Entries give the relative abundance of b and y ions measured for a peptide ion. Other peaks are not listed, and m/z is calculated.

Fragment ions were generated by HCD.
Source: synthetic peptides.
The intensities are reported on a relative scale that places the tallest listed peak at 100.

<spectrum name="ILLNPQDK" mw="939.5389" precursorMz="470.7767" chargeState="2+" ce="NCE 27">
<m_z>147.113 227.175 262.140 340.259 357.693 390.198 414.235 454.302 487.251 601.294 714.378 827.462</m_z>
<h>1 45 3 4 2 2 3 2 50 29 100 28</h>
<ion>"y1" "b2" "y2" "b3" "y6++" "y3" "y7++" "b4" "y4" "y5" "y6" "y7"</ion>
</spectrum>

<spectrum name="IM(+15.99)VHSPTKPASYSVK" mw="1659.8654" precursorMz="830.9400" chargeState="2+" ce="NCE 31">
<m_z>147.113 246.181 261.127 333.213 360.195 496.277 497.254 583.309 584.286 651.346 700.880 708.353 751.398 757.887 910.482 1077.594 1164.626 1165.603 1301.685</m_z>
<h>14 8 25 16 23 11 16 23 31 33 26 11 49 11 10 100 59 24 17</h>
<ion>"y1" "y2" "b2" "y3" "b3" "y4" "b4" "y5" "b5" "y12++" "y13++" "b13++" "y7" "b14++" "b8" "y10" "y11" "b11" "y12"</ion>
</spectrum>

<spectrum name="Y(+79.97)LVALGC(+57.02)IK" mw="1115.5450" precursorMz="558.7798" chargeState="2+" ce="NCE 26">
<m_z>147.113 260.197 357.121 380.723 420.228 456.189 477.249 527.227 590.333 640.311 661.370 760.439 873.523</m_z>
<h>4 2 51 3 3 31 48 18 38 6 100 52 2</h>
<ion>"y1" "y2" "b2" "y7++" "y3" "b3" "y4" "b4" "y5" "b5" "y6" "y7" "y8"</ion>
</spectrum>

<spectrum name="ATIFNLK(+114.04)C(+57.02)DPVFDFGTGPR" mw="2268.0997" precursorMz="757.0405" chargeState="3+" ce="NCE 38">
<m_z>173.092 175.119 272.172 286.176 329.193 430.241 433.245 487.262 546.777 547.287 634.331 660.372 749.358 805.375 896.426 902.509 995.495 1092.547 1177.567 1207.574 1367.605 1609.743</m_z>
<h>18 6 6 5 12 9 3 34 3 5 100 5 47 2 92 2 15 67 2 13 17 3</h>
<ion>"b2" "y1" "y2" "b3" "y3" "y4" "b4" "y5" "y10++" "b5" "y6" "b6" "y7" "y13++" "y8" "b7" "y9" "y10" "b9" "y11" "y12" "y13"</ion>
</spectrum>